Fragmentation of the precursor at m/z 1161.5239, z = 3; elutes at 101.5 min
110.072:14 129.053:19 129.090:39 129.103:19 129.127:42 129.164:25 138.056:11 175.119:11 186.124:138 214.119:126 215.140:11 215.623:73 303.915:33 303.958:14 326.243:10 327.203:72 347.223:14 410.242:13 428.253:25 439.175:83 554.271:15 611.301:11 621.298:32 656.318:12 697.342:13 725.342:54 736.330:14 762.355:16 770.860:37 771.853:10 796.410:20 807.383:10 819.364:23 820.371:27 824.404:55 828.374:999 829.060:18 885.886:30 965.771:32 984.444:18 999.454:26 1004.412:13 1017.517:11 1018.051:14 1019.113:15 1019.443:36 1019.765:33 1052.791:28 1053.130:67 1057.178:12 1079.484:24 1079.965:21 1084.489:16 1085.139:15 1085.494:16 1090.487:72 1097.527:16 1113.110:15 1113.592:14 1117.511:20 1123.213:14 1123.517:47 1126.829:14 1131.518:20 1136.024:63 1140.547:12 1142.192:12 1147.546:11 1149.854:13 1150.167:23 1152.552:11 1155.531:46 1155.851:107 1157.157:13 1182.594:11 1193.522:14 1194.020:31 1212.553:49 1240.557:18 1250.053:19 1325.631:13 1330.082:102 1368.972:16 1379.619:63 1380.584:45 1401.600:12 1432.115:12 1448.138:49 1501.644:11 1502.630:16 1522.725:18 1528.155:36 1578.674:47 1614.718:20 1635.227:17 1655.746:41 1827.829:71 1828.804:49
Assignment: NVLTC[+57.0215]HVC[+57.0215]LDIC[+57.0215]NIDPSC[+57.0215]GFGSWRPSFRD, firm
Formula: C148H224N44O46S4 | Share of listed intensity explained: 70% | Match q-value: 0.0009 | Source protein: Collagen alpha-3(VI) chain (Col6a3, E9PWQ3) | Protein positions: 2577-2605 | Observed mass: 3481.550 Da | Specificity: one end was not made by the enzyme | Residues the ladder does not order: N13-I14, P16-S17, G19-F20, G21-R24, P25-D29
Annotation: 621.298 = y5 | 554.271 = y9 2+ | 656.318 = y11 2+ | 736.330 = y12 2+ | 1655.746 = y14 | 828.374 = y14 2+ | 885.886 = y15 2+ | 999.454 = y17 2+ | 1079.484 = y18 2+ | 1136.024 = y19 2+ | 1193.522 = y20 2+ | 1250.053 = y21 2+ | 1330.082 = y22 2+ | 1379.619 = y23 2+ | 1448.138 = y24 2+ | 1528.155 = y25 2+ | 1578.674 = y26 2+ | 1052.791 = y26 3+ | 1635.227 = y27 2+ | 1090.487 = y27 3+ | 1123.517 = y28 3+ | 214.119 = b2 | 327.203 = b3 | 428.253 = b4 | 725.342 = b6 | 824.404 = b7 | 984.444 = b8 | 1097.527 = b9 | 1212.553 = b10 | 1325.631 = b11 | 1827.829 = b15 | 819.364 = y14-H2O 2+ | 410.242 = b4-H2O | 807.383 = b7-NH3 | 186.124 = a2 | 697.342 = a6 | 796.410 = a7 | 1155.531 = parent-H2O 3+ | 1155.851 = parent-NH3 3+ | 215.140 = internal LT | 110.072 = immonium H | 1053.130 = y26 3+ iso1 | 1194.020 = y20 2+ iso1

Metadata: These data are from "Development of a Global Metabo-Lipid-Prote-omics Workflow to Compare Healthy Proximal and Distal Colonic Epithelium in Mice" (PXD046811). The analysed material came from Mus musculus. The sample: genotype: wild type; health: healthy. Digestion: trypsin. MS2 spectra: HCD, acquired on Q Exactive HF-X.